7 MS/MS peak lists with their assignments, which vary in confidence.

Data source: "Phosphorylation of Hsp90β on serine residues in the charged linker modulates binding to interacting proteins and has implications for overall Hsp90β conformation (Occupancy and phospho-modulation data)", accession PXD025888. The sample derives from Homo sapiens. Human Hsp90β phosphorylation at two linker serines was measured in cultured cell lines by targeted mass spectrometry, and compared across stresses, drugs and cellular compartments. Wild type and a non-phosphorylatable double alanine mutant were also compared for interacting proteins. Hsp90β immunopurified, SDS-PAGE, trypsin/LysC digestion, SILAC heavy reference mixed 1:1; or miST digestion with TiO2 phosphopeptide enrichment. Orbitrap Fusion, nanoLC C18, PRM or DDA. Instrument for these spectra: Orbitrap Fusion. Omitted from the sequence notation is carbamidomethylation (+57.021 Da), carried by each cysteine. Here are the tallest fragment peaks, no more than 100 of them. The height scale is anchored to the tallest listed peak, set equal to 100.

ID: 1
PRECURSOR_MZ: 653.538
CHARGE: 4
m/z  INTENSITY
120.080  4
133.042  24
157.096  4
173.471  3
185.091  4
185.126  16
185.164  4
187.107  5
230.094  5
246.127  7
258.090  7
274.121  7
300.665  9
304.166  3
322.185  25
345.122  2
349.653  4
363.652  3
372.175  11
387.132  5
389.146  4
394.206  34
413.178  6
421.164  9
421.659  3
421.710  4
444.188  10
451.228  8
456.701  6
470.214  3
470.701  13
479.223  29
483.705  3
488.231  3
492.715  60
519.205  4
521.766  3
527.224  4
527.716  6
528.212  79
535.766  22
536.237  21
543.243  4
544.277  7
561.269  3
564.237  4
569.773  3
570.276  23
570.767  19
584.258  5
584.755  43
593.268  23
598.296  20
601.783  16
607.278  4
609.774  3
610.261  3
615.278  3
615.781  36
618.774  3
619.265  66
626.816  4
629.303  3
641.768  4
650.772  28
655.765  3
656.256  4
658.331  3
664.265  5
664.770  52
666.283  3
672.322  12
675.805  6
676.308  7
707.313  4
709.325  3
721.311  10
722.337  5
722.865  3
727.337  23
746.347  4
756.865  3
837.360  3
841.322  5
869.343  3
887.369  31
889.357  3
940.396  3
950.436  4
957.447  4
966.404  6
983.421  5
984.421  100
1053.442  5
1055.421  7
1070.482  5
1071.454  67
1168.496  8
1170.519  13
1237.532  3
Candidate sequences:
1. R(+10.01)SAS(+79.97)PHDVDLCLVSPCEFEHR(+10.01), probability 75%
2. R(+10.01)S(+79.97)ASPHDVDLCLVSPCEFEHR(+10.01), probability 20%
The doubt is over which residue is modified.
What each peak is (best match): 120.080 = imm. F, 133.042 = imm. C(cam), 157.096 = internal-SP-CO, 185.091 = internal-SP, 185.126 = y1, 187.107 = internal-VS, 230.094 = internal-PC-CO, 246.127 = internal-LC-CO, 258.090 = internal-PC, 274.121 = internal-LC, 322.185 = y2, 345.122 = internal-SPC, 363.652 = b6++, 372.175 = b7-H3PO4++, 387.132 = internal-PCE, 389.146 = internal-DLC, 394.206 = b4-H3PO4, 421.164 = b7++, 421.659 = b7++ iso1, 421.710 = b8-H3PO4++, 444.188 = y6++, 451.228 = y3, 470.701 = b8++, 479.223 = b9-H3PO4++, 483.705 = y7-H2O++, 492.715 = y7++, 519.205 = b9-H2O++, 527.224 = y8-H2O++, 527.716 = y8-NH3++, 528.212 = b9++, 535.766 = b10-H3PO4++, 543.243 = b14+++, 564.237 = internal-PHDVD, 584.755 = b10++, 598.296 = y4, 615.781 = b11-H3PO4++, 655.765 = b11-H2O++, 656.256 = b11-NH3++, 664.770 = b11++, 672.322 = b12-H3PO4++, 709.325 = y5-H2O, 721.311 = b12++, 727.337 = y5, 841.322 = b7, 887.369 = y6, 940.396 = b8, 957.447 = b9-H3PO4, 966.404 = y7-H2O, 984.421 = y7, 1053.442 = y8-H2O, 1055.421 = b9, 1071.454 = y8, 1168.496 = b10, 1170.519 = y9

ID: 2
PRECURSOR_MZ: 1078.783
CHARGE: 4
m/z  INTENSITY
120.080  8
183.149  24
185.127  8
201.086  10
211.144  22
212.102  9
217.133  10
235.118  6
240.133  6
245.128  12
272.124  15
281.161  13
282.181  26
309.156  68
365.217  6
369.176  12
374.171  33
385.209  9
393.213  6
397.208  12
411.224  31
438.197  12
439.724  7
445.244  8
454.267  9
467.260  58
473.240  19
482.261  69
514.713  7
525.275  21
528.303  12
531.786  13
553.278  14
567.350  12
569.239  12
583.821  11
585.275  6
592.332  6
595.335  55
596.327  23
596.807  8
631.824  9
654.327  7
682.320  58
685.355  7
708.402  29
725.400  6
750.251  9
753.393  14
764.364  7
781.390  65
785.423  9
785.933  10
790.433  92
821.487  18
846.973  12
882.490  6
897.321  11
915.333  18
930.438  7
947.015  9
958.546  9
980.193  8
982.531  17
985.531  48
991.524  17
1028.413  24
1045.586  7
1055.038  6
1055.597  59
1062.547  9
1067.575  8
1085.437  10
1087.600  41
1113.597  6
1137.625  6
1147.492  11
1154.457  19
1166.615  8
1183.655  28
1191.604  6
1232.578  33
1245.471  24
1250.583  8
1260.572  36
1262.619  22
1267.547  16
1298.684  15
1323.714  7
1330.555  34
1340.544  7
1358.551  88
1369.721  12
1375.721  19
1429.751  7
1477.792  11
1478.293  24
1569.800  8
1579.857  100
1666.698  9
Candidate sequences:
1. R(+10.01)SDS(+79.97)MTFLGCIPPNPFEVPLAEAIPLADQPHLLQPNAR(+10.01), probability 90%
2. R(+10.01)S(+79.97)DSMTFLGCIPPNPFEVPLAEAIPLADQPHLLQPNAR(+10.01), probability 10%
The doubt is over which residue is modified.
Theoretical neutral mass: 4311.1125 Da | Intensity explained: 74%
What each peak is (best match): 120.080 = imm. F, 183.149 = internal-IP-CO, 185.127 = y1, 201.086 = internal-AE, 211.144 = internal-IP, 212.102 = internal-PN, 217.133 = internal-PF-CO, 235.118 = internal-PH, 245.128 = internal-PF, 272.124 = internal-AEA, 282.181 = internal-PLA, 309.156 = internal-PPN, 369.176 = b3, 374.171 = internal-PFE, 385.209 = internal-LAEA, 397.208 = internal-PLAD, 411.224 = internal-PLAE, 438.197 = b4-H3PO4, 467.260 = y4, 473.240 = internal-PFEV, 482.261 = internal-PLAEA, 514.713 = b8++, 525.275 = internal-PLADQ, 528.303 = y9++, 553.278 = internal-PPNPF, 569.239 = b5-H3PO4, 583.821 = y10-NH3++, 585.275 = internal-PNPFE, 592.332 = y10++, 682.320 = internal-PPNPFE, 708.402 = y6, 725.400 = y20+++, 750.251 = b6-H2O, 790.433 = y14++, 821.487 = y7, 846.973 = y15++, 882.490 = y16++, 897.321 = b7-H2O, 915.333 = b7, 930.438 = b8-H3PO4, 947.015 = y17++, 958.546 = y8, 982.531 = y18++, 985.531 = y27+++, 1028.413 = b8, 1055.597 = y9, 1085.437 = b9, 1087.600 = y20++, 1147.492 = b10-H3PO4, 1183.655 = y10, 1245.471 = b10, 1260.572 = b11-H3PO4, 1298.684 = y11, 1323.714 = y24++, 1330.555 = a11, 1340.544 = b11-H2O, 1358.551 = b11, 1369.721 = y12, 1477.792 = y27++, 1478.293 = y27++ iso1, 1579.857 = y14, 1666.698 = b14

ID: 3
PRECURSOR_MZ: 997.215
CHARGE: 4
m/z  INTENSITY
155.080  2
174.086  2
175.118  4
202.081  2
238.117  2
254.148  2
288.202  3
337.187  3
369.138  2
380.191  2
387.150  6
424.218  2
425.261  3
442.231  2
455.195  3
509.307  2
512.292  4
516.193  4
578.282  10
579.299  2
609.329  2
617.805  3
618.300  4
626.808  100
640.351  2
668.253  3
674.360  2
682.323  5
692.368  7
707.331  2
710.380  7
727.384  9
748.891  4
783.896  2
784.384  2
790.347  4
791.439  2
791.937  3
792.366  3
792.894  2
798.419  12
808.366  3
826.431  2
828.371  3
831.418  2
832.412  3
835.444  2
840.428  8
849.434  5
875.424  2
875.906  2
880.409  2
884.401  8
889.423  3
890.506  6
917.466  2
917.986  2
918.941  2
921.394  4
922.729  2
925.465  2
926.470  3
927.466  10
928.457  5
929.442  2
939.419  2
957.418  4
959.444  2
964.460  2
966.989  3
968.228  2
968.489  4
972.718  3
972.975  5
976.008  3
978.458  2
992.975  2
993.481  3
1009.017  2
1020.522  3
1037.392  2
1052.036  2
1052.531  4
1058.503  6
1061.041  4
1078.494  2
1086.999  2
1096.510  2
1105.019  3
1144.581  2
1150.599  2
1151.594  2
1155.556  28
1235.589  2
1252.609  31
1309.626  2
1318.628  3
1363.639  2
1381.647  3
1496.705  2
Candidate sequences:
1. NS(+79.97)PVTKTPPRDLPT(+79.97)IPGVTSPSSDEPPMEASQSHLR, probability 35%
2. NS(+79.97)PVTKTPPRDLPTIPGVTS(+79.97)PSSDEPPMEASQSHLR, probability 30%
3. NS(+79.97)PVTKT(+79.97)PPRDLPTIPGVTSPSSDEPPMEASQSHLR, probability 10%
4. NSPVT(+79.97)KTPPRDLPT(+79.97)IPGVTSPSSDEPPMEASQSHLR, probability 5%
5. none of these, probability 20%
The doubt is over which residue is modified.
What each peak is (best match): 155.080 = internal-PG, 175.118 = y1, 254.148 = internal-PGV, 288.202 = y2, 380.191 = b4-H3PO4, 387.150 = internal-PSSD, 425.261 = y3, 442.231 = internal-PGVTS, 455.195 = internal-EPPM, 512.292 = y4, 516.193 = internal-PSSDE, 578.282 = y10++, 609.329 = b6-H3PO4, 617.805 = y11-H2O++, 618.300 = y11-NH3++, 626.808 = y11++, 640.351 = y5, 682.323 = y12-H2O++, 710.380 = b7-H3PO4, 727.384 = y6, 783.896 = b14-H3PO4++, 790.347 = b7-H2O, 792.366 = y14++, 798.419 = y7, 808.366 = b7, 840.428 = b15-H3PO4++, 880.409 = b15-H2O++, 884.401 = y16++, 889.423 = b15++, 917.466 = b17-H3PO4++, 927.466 = y8, 928.457 = y8 iso1, 929.442 = b16-NH3++, 966.989 = b18-H3PO4++, 972.718 = p-H3PO4++++, 972.975 = p-H3PO4++++ iso1, 1058.503 = y9, 1061.041 = b20-H3PO4++, 1096.510 = y21-NH3++, 1105.019 = y21++, 1155.556 = y10, 1235.589 = y34+++, 1252.609 = y11, 1318.628 = b25-H3PO4++, 1363.639 = y12-H2O, 1381.647 = y12

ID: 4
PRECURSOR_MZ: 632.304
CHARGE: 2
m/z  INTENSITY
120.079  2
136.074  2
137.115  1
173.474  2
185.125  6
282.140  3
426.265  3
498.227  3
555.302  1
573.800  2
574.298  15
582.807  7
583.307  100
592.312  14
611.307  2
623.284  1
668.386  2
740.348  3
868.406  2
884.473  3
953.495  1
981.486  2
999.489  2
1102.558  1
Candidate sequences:
1. R(+10.01)DFS(+79.97)LEQLR(+10.01), probability 99%
Theoretical neutral mass: 1262.5923 Da | Intensity explained: 73%
What each peak is: 120.079 = imm. F, 185.125 = y1, 282.140 = b2, 426.265 = y3, 498.227 = b4-H3PO4, 555.302 = y4, 583.307 = p-H3PO4++, 611.307 = b5-H3PO4, 668.386 = y5, 740.348 = b6-H3PO4, 868.406 = b7-H3PO4, 884.473 = y7-H3PO4, 981.486 = b8-H3PO4

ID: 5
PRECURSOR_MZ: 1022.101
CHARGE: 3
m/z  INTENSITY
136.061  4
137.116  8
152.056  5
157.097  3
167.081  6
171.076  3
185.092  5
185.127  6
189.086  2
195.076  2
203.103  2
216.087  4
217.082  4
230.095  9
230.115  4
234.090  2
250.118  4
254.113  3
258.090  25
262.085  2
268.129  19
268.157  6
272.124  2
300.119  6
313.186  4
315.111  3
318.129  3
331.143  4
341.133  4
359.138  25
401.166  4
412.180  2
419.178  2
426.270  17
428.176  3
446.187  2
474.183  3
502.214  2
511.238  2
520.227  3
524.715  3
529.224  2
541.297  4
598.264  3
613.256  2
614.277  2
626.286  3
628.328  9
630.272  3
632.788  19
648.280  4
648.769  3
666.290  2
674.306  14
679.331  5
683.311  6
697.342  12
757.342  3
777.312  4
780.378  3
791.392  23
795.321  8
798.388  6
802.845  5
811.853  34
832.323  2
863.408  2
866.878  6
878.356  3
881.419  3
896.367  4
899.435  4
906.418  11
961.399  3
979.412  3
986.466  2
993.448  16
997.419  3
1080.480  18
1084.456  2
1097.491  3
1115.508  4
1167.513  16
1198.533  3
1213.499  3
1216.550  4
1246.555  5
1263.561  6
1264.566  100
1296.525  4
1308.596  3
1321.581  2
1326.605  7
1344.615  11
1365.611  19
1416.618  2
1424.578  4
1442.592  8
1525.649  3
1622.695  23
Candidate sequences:
1. MK(+8.01)S(+79.97)SSSVTTSETQPCTPSSSDYSDLQR(+10.01), probability 30%
2. MK(+8.01)SS(+79.97)SSVTTSETQPCTPSSSDYSDLQR(+10.01), probability 30%
3. MK(+8.01)SSS(+79.97)SVTTSETQPCTPSSSDYSDLQR(+10.01), probability 30%
4. MK(+8.01)SSSS(+79.97)VTTSETQPCTPSSSDYSDLQR(+10.01), probability 5%
The doubt is over which residue is modified.
What each peak is (best match): 157.097 = y2++, 167.081 = internal-PS-H2O, 171.076 = internal-TS-H2O, 185.092 = internal-PS, 185.127 = y1, 189.086 = internal-TS, 203.103 = internal-TT, 217.082 = internal-SE, 230.095 = internal-PC-CO, 230.115 = internal-TQ, 234.090 = internal-CT-CO, 254.113 = internal-PSS-H2O, 258.090 = internal-PC, 262.085 = internal-CT, 268.157 = b2, 272.124 = internal-PSS, 300.119 = internal-TSE-H2O, 313.186 = y2, 318.129 = internal-TSE, 341.133 = internal-PCT-H2O, 359.138 = internal-PCT, 419.178 = internal-TTSE, 426.270 = y3, 446.187 = internal-SETQ, 474.183 = internal-PSSSD, 511.238 = b5-H3PO4, 541.297 = y4, 628.328 = y5, 632.788 = y11++, 648.769 = b12-H2O++, 674.306 = y12-H2O++, 683.311 = y12++, 697.342 = b7-H3PO4, 777.312 = b7-H2O, 791.392 = y6, 795.321 = b7, 798.388 = b8-H3PO4, 802.845 = y14-H2O++, 811.853 = y14++, 866.878 = y15-H2O++, 878.356 = b8-H2O, 896.367 = b8, 899.435 = b9-H3PO4, 906.418 = y7, 979.412 = b9-H2O, 986.466 = b10-H3PO4, 993.448 = y8, 997.419 = b9, 1080.480 = y9, 1084.456 = b10, 1115.508 = b11-H3PO4, 1167.513 = y10, 1213.499 = b11, 1216.550 = b12-H3PO4, 1246.555 = y11-H2O, 1264.566 = y11, 1296.525 = b12-H2O, 1344.615 = b13-H3PO4, 1365.611 = y12, 1424.578 = b13-H2O, 1442.592 = b13, 1525.649 = y13, 1622.695 = y14

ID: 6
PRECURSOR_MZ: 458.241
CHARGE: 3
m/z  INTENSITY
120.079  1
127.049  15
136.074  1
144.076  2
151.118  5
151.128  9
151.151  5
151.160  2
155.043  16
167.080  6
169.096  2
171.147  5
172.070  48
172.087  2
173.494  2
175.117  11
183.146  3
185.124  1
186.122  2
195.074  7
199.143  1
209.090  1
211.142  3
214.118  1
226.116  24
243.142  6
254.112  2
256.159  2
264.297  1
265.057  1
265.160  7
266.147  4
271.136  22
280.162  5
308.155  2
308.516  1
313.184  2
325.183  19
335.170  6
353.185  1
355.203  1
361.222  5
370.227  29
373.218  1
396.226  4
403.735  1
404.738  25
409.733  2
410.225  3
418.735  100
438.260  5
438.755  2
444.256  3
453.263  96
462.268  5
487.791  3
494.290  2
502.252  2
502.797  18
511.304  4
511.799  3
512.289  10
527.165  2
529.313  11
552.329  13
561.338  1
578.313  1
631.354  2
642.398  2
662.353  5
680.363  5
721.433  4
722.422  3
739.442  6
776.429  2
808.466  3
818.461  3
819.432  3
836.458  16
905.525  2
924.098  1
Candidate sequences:
1. GNVVPS(+79.97)PLPTRR, probability 99%
Theoretical neutral mass: 1371.7024 Da | Intensity explained: 55%
What each peak is: 144.076 = a2, 155.043 = b2-NH3, 171.147 = internal-VV-CO, 172.070 = b2, 175.117 = y1, 183.146 = internal-PL-CO, 186.122 = internal-NV-CO, 199.143 = internal-VV, 211.142 = internal-PL, 214.118 = internal-NV, 243.142 = a3, 254.112 = b3-NH3, 265.057 = internal-PS(+79.97), 265.160 = y4++, 271.136 = b3, 313.184 = internal-NVV, 355.203 = internal-PTR, 361.222 = y6-H2O++, 370.227 = y6++, 404.738 = y7-H3PO4++, 453.263 = y8-H3PO4++, 502.252 = y8++, 502.797 = y9-H3PO4++, 511.304 = y4-H2O, 512.289 = y4-NH3, 529.313 = y4, 552.329 = y10-H3PO4++, 642.398 = y5, 721.433 = y6-H2O, 722.422 = y6-NH3, 739.442 = y6, 808.466 = y7-H3PO4, 905.525 = y8-H3PO4

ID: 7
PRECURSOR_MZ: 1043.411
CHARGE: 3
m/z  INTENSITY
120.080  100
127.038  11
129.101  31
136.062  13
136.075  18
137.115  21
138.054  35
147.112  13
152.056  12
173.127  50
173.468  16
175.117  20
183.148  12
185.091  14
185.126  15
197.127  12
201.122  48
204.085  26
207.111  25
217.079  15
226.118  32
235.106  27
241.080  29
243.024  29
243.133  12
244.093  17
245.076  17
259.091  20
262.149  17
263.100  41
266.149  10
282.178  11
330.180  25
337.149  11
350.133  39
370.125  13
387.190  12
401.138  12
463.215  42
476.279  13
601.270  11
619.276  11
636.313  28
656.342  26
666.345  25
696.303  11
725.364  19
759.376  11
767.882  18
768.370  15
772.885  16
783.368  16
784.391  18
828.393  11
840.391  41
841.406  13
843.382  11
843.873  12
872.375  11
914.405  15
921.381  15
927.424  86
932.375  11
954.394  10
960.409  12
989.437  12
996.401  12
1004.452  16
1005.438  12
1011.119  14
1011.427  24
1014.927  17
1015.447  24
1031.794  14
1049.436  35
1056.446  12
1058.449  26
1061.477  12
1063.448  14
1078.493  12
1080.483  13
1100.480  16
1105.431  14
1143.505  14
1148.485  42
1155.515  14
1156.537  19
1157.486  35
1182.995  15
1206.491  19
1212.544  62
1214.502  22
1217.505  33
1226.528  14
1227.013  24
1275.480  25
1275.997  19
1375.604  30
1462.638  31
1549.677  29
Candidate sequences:
1. LSFDSS(+79.97)PTSS(+79.97)TDGHSSYGLDSGFCTISR, probability 60%
2. LSFDSS(+79.97)PTSST(+79.97)DGHSSYGLDSGFCTISR, probability 15%
3. LSFDSS(+79.97)PTS(+79.97)STDGHSSYGLDSGFCTISR, probability 10%
The doubt is over which residue is modified.
What each peak is (best match): 120.080 = imm. F, 136.075 = imm. Y, 173.127 = a2, 175.117 = y1, 201.122 = b2, 262.149 = y2, 330.180 = b3-H2O, 350.133 = internal-SFD, 463.215 = b4, 476.279 = y4, 619.276 = b6-H3PO4, 636.313 = y5, 783.368 = y6, 840.391 = y7, 841.406 = y7 iso1, 843.873 = y15++, 872.375 = y16++, 921.381 = y17-NH3++, 927.424 = y8, 1014.927 = y19-H3PO4++, 1058.449 = y20-H3PO4++, 1155.515 = y10, 1156.537 = y10 iso1, 1157.486 = y22-H3PO4++, 1206.491 = y22++, 1212.544 = y11, 1375.604 = y12, 1462.638 = y13, 1549.677 = y14